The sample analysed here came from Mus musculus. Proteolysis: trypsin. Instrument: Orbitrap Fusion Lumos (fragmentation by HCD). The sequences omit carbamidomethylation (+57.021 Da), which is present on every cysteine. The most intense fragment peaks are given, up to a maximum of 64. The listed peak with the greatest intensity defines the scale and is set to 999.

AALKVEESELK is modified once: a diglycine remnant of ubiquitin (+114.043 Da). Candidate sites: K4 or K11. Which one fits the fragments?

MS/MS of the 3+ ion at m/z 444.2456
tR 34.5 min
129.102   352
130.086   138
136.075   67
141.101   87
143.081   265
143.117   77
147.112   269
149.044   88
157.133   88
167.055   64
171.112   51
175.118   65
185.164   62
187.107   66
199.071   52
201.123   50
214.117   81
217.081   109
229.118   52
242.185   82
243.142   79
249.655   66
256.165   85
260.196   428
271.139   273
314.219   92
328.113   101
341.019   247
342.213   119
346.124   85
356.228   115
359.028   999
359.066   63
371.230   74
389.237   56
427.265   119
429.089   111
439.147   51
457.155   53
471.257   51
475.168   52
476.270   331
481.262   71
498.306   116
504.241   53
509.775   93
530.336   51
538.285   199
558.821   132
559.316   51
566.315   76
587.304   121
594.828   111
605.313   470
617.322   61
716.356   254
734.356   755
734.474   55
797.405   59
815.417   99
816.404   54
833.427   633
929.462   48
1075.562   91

The modification is assigned to K4: AALK[GG]VEESELK. A fit to y(5) at 605.313, y(6) at 734.356 and y(7) at 833.427 is obtained with K4 and not with K11.

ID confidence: 0.99
Annotated peaks:
- y(1)-H2O, 129.102
- y(1)-NH3, 130.086
- b(2), 143.081
- y(1), 147.112
- int(ES-H2O), 199.071
- int(VE-CO), 201.123
- int(ES), 217.081
- int(VE), 229.118
- y(2)-H2O, 242.185
- b(4)++, 249.655
- b(3), 256.165
- y(2), 260.196
- int(K[GG]V-CO), 314.219
- int(EES-H2O), 328.113
- int(K[GG]V), 342.213
- int(EES), 346.124
- int(LK[GG]), 356.228
- y(3)-H2O, 371.230
- y(3), 389.237
- int(ALK[GG]), 427.265
- int(K[GG]VE), 471.257
- int(EESE), 475.168
- y(4), 476.270
- b(4), 498.306
- y(8)++, 538.285
- y(5)-H2O, 587.304
- y(9)++, 594.828
- y(5), 605.313
- y(6), 734.356
- y(7)-H2O, 815.417
- y(7)-NH3, 816.404
- y(7), 833.427
- y(8), 1075.562